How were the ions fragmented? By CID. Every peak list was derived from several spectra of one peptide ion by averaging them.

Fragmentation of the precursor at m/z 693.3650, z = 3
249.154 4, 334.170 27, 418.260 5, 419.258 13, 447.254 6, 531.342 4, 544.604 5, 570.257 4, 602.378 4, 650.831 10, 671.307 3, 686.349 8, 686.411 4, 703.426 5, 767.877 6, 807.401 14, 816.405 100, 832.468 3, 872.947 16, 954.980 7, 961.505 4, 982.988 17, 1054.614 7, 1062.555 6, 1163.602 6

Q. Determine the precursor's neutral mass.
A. 2077.073 Da, the result of (m/z minus 1.00728) times 3.

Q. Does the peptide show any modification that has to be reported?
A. No modifications to list.

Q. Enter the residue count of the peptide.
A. 19 residues in total.

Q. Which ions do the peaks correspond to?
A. 418.260 = y4, 531.342 = y5, 602.378 = y6, 703.426 = y7, 832.468 = y8, 961.505 = y9, 1062.555 = y10, 1163.602 = y11, 650.831 = y12^2+, 686.349 = y13^2+, 767.877 = y14^2+, 816.405 = y15^2+, 872.947 = y16^2+, 982.988 = y18^2+, 334.170 = b3, 447.254 = b4, 807.401 = y15-H2O^2+, 419.258 = a4, 570.257 = int. PYAHT, 671.307 = int. PYAHTT

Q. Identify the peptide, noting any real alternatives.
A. LGYIPYAHTTEETAIASLK - secure